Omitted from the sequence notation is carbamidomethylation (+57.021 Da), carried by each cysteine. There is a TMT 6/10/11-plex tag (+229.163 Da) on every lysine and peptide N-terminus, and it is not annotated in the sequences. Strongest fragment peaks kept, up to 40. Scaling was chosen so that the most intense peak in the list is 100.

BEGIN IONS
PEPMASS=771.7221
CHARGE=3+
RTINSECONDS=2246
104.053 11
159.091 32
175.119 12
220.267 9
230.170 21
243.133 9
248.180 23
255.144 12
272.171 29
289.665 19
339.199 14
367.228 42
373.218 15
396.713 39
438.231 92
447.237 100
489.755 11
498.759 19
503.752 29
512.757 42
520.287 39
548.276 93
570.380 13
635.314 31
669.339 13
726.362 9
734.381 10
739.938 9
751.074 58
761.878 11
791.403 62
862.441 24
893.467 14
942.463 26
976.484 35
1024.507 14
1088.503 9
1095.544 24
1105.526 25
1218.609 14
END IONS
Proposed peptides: {"HPNVDTMALENAGVDFTPR": 0.99}
Modified residues: only the fixed ones; Molecular formula: C97[13C]4H158N27[15N]O32S; Error: +1.0 ppm; Share of listed intensity explained: 82%; Measured neutral mass: 2312.144 Da
Peaks accounted for:
175.119 y1 +R
272.171 y2 +P
373.218 y3 +T
520.287 y4 +F
635.314 y5 +D
734.381 y6 +V
791.403 y7 +G
862.441 y8 +A
976.484 y9 +N
1105.526 y10 +E
1218.609 y11 +L
367.228 b1 +H
289.665 b3(2+) +PN
339.199 b4(2+) +V
396.713 b5(2+) +D
893.467 b6 +T
447.237 b6(2+)
1024.507 b7 +M
512.757 b7(2+)
1095.544 b8 +A
548.276 b8(2+)
669.339 b10(2+) +LE
726.362 b11(2+) +N
761.878 b12(2+) +A
255.144 y2-NH3
1088.503 y10-NH3
438.231 b6-H2O(2+)
503.752 b7-H2O(2+)
243.133 internal LE
104.053 immonium M
230.170 tag ion

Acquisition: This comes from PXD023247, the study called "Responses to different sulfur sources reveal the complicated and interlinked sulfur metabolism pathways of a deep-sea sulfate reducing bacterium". Sample organism: Oceanidesulfovibrio marinus. Sample conditions: run type: fraction series; strain: CS1; material: cells. For digestion, trypsin was used. MS instrument: Q Exactive Plus | fragmentation: HCD.